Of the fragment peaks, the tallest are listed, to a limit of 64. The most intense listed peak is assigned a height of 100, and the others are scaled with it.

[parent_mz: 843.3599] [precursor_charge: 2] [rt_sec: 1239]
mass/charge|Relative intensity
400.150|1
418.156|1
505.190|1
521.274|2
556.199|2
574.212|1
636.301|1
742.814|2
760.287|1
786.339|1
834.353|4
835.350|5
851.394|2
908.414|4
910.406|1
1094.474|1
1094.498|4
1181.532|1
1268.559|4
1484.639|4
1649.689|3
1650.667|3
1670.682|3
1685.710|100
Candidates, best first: {"NSSQ[Deamidated]SSWGTNDDMKK": "95%"}
Calculated monoisotopic mass: 1684.6999 Da
Bonds covered: 9 of 14
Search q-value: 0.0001
Stretches of unproven order: S3-Q4, T9-N10, D12-K15
What each peak is: 400.150 -> b4-H2O | 418.156 -> b4 | 505.190 -> b5 | 521.274 -> y4 | 574.212 -> b6-H2O | 636.301 -> y5 | 742.814 -> y13²⁺ | 760.287 -> b7-H2O | 786.339 -> y14²⁺ | 834.353 -> p-H2O²⁺ | 851.394 -> y7 | 908.414 -> y8 | 1094.498 -> y9 | 1181.532 -> y10 | 1268.559 -> y11 | 1484.639 -> y13 | 1685.710 -> p

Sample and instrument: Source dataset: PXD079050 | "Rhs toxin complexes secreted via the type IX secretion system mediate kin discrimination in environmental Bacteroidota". The biological material was derived from Chryseobacterium nematophagum. Sample details: material: culture supernatant (secreted proteins); genotype: wild type; time: overnight culture; extract: TCA precipitation. Proteins were digested with trypsin. Instrument used: timsTOF HT.